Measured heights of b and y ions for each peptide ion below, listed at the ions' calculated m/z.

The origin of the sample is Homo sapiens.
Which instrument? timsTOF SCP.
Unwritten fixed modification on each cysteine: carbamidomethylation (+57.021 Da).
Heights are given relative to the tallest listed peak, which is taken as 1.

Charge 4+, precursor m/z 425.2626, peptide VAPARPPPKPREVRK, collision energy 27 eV
> <mz>392.743</mz><i>1.000</i> = y6(2+)
> <mz>402.282</mz><i>0.535</i> = y3
> <mz>456.791</mz><i>0.612</i> = y7(2+)
> <mz>505.317</mz><i>0.767</i> = y8(2+)
> <mz>531.325</mz><i>0.491</i> = y4
> <mz>553.843</mz><i>0.638</i> = y9(2+)
> <mz>602.370</mz><i>0.414</i> = y10(2+)
> <mz>698.415</mz><i>0.957</i> = b13(2+)
> <mz>1106.679</mz><i>0.354</i> = y9

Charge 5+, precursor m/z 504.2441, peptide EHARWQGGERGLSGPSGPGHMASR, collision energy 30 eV
> <mz>262.151</mz><i>0.397</i> = y2
> <mz>267.109</mz><i>0.390</i> = b2
> <mz>333.188</mz><i>0.419</i> = y3
> <mz>378.185</mz><i>0.485</i> = y7(2+)
> <mz>404.696</mz><i>0.456</i> = b6(2+)
> <mz>406.695</mz><i>0.397</i> = y8(2+)
> <mz>450.211</mz><i>0.257</i> = y9(2+)
> <mz>464.229</mz><i>1.000</i> = y4
> <mz>570.764</mz><i>0.618</i> = y12(2+)
> <mz>655.817</mz><i>0.882</i> = y14(2+)
> <mz>658.309</mz><i>0.448</i> = y6
> <mz>755.362</mz><i>0.198</i> = y7
> <mz>812.383</mz><i>0.382</i> = y8
> <mz>899.415</mz><i>0.434</i> = y9
> <mz>922.428</mz><i>0.412</i> = b8
> <mz>958.959</mz><i>0.235</i> = b19(2+)
> <mz>996.468</mz><i>0.331</i> = y10

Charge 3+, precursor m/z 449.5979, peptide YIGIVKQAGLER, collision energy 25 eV
> <mz>277.155</mz><i>0.260</i> = b2
> <mz>304.162</mz><i>0.140</i> = y2
> <mz>334.176</mz><i>0.077</i> = b3
> <mz>401.233</mz><i>0.817</i> = y7(2+)
> <mz>401.745</mz><i>0.235</i> = b7(2+)
> <mz>417.246</mz><i>0.095</i> = y3
> <mz>447.260</mz><i>0.189</i> = b4
> <mz>450.767</mz><i>0.354</i> = y8(2+)
> <mz>474.267</mz><i>0.291</i> = y4
> <mz>507.309</mz><i>0.298</i> = y9(2+)
> <mz>535.819</mz><i>1.000</i> = y10(2+)
> <mz>545.304</mz><i>0.597</i> = y5
> <mz>546.329</mz><i>0.070</i> = b5
> <mz>592.362</mz><i>0.365</i> = y11(2+)
> <mz>673.363</mz><i>0.618</i> = y6
> <mz>801.458</mz><i>0.438</i> = y7
> <mz>802.482</mz><i>0.158</i> = b7
> <mz>900.526</mz><i>0.109</i> = y8

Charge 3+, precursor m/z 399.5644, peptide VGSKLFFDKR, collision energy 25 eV
> <mz>303.214</mz><i>0.722</i> = y2
> <mz>372.224</mz><i>0.747</i> = b4
> <mz>418.241</mz><i>0.671</i> = y3
> <mz>477.282</mz><i>1.000</i> = y7(2+)
> <mz>485.308</mz><i>0.607</i> = b5
> <mz>549.309</mz><i>0.734</i> = y9(2+)
> <mz>565.309</mz><i>0.709</i> = y4
> <mz>712.378</mz><i>0.785</i> = y5
> <mz>825.462</mz><i>0.291</i> = y6
> <mz>953.557</mz><i>0.304</i> = y7

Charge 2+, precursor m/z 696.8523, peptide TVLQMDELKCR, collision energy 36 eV
> <mz>314.207</mz><i>0.656</i> = b3
> <mz>335.150</mz><i>0.409</i> = y2
> <mz>442.266</mz><i>1.000</i> = b4
> <mz>463.245</mz><i>0.677</i> = y3
> <mz>576.329</mz><i>0.441</i> = y4
> <mz>688.333</mz><i>0.828</i> = b6
> <mz>705.371</mz><i>0.709</i> = y5
> <mz>817.376</mz><i>0.269</i> = b7
> <mz>820.398</mz><i>0.624</i> = y6
> <mz>930.460</mz><i>0.204</i> = b8
> <mz>951.439</mz><i>0.430</i> = y7
> <mz>1079.497</mz><i>0.581</i> = y8
> <mz>1192.581</mz><i>0.290</i> = y9